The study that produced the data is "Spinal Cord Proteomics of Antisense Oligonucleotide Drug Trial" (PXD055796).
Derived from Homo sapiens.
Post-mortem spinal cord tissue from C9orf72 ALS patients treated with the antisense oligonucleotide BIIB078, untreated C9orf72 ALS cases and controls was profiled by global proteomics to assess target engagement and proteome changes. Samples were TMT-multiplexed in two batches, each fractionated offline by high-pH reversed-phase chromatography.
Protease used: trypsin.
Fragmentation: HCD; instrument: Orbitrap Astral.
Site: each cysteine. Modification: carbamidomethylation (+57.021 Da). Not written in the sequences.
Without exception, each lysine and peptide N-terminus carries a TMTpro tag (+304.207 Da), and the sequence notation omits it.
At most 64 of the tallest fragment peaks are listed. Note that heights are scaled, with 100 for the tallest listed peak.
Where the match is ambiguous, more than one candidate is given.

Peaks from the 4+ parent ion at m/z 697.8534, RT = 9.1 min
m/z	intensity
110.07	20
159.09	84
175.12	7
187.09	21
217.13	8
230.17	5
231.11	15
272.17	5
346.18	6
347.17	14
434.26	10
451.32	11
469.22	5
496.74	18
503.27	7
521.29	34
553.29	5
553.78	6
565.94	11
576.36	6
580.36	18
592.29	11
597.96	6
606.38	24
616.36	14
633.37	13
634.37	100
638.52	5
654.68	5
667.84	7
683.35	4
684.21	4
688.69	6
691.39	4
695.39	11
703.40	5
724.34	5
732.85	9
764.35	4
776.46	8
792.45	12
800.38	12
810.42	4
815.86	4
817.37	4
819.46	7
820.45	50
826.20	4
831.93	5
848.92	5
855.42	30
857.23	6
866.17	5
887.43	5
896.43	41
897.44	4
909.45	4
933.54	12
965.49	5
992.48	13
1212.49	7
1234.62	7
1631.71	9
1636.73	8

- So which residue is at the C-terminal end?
  That is lysine (K).

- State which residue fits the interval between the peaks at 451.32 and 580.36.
  Taking the difference yields 129.04, in agreement with glutamate (E), residue mass 129.04.

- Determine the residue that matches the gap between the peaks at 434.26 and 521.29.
  Between the peaks lies a gap of 87.03, matching serine (S), for which the residue mass is 87.03.

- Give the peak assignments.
  451.32 is y1 +K | 580.36 is y2 +E | 695.39 is y3 +D | 855.42 is y4 +C | 992.48 is y5 +H | 496.74 is y5^2 | 553.29 is y6^2 +L | 1234.62 is y7 +E | 732.85 is y9^2 +ET | 434.26 is b1 +E | 521.29 is b2 +S | 634.37 is b3 +I | 820.45 is b4 +W | 933.54 is b5 +L | 724.34 is y9-NH3^2 | 503.27 is b2-H2O | 616.36 is b3-H2O | 606.38 is a3 | 792.45 is a4 | 110.07 is Imm-H | 159.09 is Imm-W

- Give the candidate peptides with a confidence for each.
  ESIWLPFM[+15.9949]ETELHCDEK
Conf.: probable, 90%

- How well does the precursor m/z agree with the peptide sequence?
  Since the calculated m/z is 697.8509, the error works out to +3.6 ppm.

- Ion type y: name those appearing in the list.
  y1, y2, y3, y4, y5, y6, y7 and y9.